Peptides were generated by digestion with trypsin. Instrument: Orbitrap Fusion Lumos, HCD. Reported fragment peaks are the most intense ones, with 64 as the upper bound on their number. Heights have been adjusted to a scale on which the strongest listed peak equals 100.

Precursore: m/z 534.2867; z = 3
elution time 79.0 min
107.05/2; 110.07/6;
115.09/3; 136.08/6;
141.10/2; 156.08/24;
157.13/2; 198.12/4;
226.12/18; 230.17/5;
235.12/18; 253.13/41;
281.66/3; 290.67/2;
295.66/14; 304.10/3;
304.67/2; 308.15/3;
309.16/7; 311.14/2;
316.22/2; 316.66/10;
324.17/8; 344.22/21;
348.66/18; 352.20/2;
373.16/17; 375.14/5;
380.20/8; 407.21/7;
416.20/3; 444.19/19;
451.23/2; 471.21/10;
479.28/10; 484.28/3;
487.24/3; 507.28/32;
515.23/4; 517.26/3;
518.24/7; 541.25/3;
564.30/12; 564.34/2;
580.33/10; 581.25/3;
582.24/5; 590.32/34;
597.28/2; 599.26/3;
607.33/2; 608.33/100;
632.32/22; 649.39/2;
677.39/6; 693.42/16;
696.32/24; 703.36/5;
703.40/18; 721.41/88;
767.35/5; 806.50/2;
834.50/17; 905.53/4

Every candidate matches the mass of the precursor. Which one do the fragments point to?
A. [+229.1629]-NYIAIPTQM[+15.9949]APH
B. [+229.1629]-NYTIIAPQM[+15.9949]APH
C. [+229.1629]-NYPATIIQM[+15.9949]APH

Answer B: [+229.1629]-NYTIIAPQM[+15.9949]APH.

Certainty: high, 99%
Identified fragments: 110.07 immonium H, 136.08 immonium Y, 156.08 y1, 198.12 internal PQ-CO, 226.12 internal PQ, 230.17 intact tag, 235.12 y2-H2O, 253.13 y2, 316.22 a1, 316.66 y6-CH4SO^2, 324.17 y3, 344.22 b1, 348.66 y6^2, 373.16 internal PQM[+15.9949], 407.21 y4-CH4SO, 444.19 internal APQM[+15.9949], 471.21 y4, 479.28 a2, 507.28 b2, 541.25 internal PQM[+15.9949]AP, 580.33 a3, 582.24 y5-NH3, 590.32 b3-H2O, 599.26 y5, 608.33 b3, 632.32 y6-CH4SO, 693.42 a4, 696.32 y6, 703.36 y7-CH4SO, 703.40 b4-H2O, 721.41 b4, 767.35 y7, 806.50 a5, 834.50 b5, 905.53 b6